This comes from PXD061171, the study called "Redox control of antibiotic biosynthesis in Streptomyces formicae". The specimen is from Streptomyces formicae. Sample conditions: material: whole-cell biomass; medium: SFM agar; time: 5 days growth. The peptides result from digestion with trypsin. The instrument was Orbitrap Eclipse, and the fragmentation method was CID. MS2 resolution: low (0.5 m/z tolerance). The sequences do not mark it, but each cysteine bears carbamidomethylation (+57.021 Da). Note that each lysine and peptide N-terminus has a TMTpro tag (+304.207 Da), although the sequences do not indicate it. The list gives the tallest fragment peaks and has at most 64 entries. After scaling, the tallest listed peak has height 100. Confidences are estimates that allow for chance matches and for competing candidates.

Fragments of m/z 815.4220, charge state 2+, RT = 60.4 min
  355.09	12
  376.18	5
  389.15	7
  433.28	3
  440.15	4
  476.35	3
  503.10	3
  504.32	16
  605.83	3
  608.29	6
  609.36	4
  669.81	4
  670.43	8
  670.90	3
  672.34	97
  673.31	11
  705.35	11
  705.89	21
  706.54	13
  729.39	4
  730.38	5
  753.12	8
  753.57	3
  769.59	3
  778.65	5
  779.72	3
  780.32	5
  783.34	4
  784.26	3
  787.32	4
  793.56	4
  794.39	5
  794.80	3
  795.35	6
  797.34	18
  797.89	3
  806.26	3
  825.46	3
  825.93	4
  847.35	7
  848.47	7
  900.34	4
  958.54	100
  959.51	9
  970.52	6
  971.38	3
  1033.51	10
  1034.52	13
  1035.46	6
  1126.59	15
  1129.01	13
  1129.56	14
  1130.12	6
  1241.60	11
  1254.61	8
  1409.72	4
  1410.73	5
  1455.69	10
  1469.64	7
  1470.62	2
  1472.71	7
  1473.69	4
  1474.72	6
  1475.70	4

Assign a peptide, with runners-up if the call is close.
{"AGAPELDPADVDR": 0.99}

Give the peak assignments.
b7 at 958.54; y6 at 672.34; b3 or y4 at 504.32; y10 or b9 at 1126.59; y6 isotope at 673.31; b10 at 1241.60; b12 at 1455.69; b7 isotope at 959.51; y12 at 1254.61; y3 at 389.15; b1 at 376.18; b5 at 730.38; y7 at 787.32; a3 at 476.35; b2 at 433.28; b6-H2O at 825.46